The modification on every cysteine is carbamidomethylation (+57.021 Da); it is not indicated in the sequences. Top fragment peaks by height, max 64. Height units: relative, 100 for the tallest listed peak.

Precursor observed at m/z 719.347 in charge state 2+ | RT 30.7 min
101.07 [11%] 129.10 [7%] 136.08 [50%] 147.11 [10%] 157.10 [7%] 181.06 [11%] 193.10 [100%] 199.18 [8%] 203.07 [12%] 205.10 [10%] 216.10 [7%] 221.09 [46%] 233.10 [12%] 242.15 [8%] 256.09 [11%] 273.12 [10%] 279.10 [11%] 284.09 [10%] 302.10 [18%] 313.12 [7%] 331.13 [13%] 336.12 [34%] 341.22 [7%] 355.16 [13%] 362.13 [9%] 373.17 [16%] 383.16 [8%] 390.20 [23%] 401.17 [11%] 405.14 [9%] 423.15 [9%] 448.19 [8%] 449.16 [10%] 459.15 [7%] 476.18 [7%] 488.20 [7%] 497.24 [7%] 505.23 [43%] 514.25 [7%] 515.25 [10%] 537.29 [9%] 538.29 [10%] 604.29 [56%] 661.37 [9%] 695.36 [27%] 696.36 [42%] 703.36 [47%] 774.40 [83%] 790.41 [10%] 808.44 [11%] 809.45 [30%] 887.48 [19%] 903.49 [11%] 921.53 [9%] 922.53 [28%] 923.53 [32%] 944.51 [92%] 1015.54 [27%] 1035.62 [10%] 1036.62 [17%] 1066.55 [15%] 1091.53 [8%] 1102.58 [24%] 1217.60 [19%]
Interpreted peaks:
y1 147.11
y3 390.20
y4 505.23
y5 604.29
y6 703.36
y7 774.40
y8 887.48
y9 944.51
y10 1015.54
y11 1102.58
y12 1217.60
b2 221.09
b3 336.12
b4 423.15
y1-18 129.10
y3-17 373.17
y4-17 488.20
b4-18 405.14
b5-18 476.18
a2 193.10
internal DS 203.07
internal SAG 216.10
internal AGL 242.15
internal YD 279.10
internal DSAG 331.13
internal GLAV 341.22
imm. Y 136.08
Potential peptides:
1. GYDSAGLAVVDNEK, probability 99%
Modified residues: none | Monoisotopic mass: 1436.6783 Da | Bonds covered: 11 of 13 | Protein match: Glutamine--fructose-6-phosphate aminotransferase [isomerizing] (glmS, Q7NA97) | Protein positions: 28-41 | Species: Photorhabdus laumondii | Observed mass: 1436.679 Da
Probably co-isolated: EGDVILLGTPHQR, charge 2, m/z 717.89; its peaks: b3 302.10, b4 401.17, b5 514.25, y4 537.29, y6 695.36, y7 808.44, y8 921.53

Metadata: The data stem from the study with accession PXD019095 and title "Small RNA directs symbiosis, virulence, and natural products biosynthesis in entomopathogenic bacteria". In terms of species, the sample is from Photorhabdus laumondii. Enzyme: trypsin. The experiment used Q Exactive as its mass spectrometer.